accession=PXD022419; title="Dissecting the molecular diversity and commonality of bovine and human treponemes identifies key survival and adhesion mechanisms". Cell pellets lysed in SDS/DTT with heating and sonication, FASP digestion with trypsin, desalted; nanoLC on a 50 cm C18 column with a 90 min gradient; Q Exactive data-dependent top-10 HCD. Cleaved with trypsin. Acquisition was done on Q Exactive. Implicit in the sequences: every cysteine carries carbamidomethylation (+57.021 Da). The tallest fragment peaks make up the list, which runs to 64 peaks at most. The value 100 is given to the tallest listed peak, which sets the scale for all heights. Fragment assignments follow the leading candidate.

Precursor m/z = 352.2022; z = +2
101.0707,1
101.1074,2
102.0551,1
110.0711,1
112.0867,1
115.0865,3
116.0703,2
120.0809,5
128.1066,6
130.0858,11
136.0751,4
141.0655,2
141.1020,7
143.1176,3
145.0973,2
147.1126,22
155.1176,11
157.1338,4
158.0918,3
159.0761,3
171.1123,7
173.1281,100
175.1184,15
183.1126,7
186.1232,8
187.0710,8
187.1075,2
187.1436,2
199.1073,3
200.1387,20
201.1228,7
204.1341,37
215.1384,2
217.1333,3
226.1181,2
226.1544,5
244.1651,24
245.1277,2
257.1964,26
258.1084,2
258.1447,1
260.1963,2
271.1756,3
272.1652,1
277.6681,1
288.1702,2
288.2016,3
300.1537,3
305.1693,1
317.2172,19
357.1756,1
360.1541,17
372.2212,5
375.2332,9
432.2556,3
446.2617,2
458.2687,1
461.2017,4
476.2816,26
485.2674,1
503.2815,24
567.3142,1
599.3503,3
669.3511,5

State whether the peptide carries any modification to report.
No reportable modification.

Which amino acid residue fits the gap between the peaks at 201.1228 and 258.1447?
Difference 57.0219, in line with glycine (G) (residue mass 57.0215).

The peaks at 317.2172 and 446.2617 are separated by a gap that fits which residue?
Taking the difference yields 129.0445, in agreement with glutamate (E), residue mass 129.0426.

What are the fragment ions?
147.1126 y1+, 204.1341 y2+, 317.2172 y3+, 446.2617 y4+, 503.2815 y5+, 201.1228 b2+, 258.1447 b3+, 130.0858 y1-NH3+, 186.1232 y2-H2O+, 187.1075 y2-NH3+, 485.2674 y5-H2O+, 183.1126 b2-H2O+, 173.1281 a2+, 143.1176 internal LG-CO, 159.0761 internal GE-CO, 171.1123 internal LG, 187.0710 internal GE, 300.1537 internal LGE, 357.1756 internal GEIG, 101.1074 imm. K, 102.0551 imm. E

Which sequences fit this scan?
1. SLGEIGK, near certain

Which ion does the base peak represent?
m/z 173.1281 is identified as a2+, representing the first 2 residues (SL), charge 1+, minus CO.

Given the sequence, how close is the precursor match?
With a calculated m/z of 352.2029, the error comes to -1.9 ppm.

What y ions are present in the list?
y1, y2, y3, y4 and y5.